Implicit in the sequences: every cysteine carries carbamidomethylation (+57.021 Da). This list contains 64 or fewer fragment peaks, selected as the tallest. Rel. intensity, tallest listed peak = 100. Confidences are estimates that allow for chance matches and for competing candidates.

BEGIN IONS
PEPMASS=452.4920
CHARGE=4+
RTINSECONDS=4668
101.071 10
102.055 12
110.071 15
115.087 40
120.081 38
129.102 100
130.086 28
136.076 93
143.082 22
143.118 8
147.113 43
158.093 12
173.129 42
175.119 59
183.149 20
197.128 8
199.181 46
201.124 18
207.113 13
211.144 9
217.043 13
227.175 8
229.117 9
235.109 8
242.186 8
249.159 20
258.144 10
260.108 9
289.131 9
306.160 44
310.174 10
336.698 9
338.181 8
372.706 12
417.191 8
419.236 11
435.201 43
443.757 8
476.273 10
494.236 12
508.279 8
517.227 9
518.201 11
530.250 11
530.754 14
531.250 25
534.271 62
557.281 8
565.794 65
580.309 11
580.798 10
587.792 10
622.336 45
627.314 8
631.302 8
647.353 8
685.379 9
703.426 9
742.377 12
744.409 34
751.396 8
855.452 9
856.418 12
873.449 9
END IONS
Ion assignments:
- y1, 175.12
- y2, 306.16
- y3, 435.20
- y4, 534.27
- y5, 647.35
- y6, 744.41
- y6(2+), 372.71
- y7, 873.45
- b2, 143.08
- b11(2+), 580.80
- b14(2+), 751.40
- y1-NH3, 158.09
- y2-NH3, 289.13
- y3-H2O, 417.19
- y7-NH3, 856.42
- a2, 115.09
- imm. E, 102.06
- imm. Y, 136.08
Top hit: AAYLKDGSKEPIVEMR (confident)
Modified residues: none
Formula: C79H131N21O25S
Calculated monoisotopic mass: 1805.9346 Da
Matched intensity: 38%
Species: Homo sapiens
Precursor neutral mass: 1805.939 Da
Order not fixed by the main ion series: Y3-K9

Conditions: In terms of species, the sample is from Homo sapiens. The sample: material: brain tissue; clinical group: idiopathic Parkinson's disease. Proteolytic enzyme: trypsin. Note that the data were acquired on Q Exactive HF with HCD fragmentation.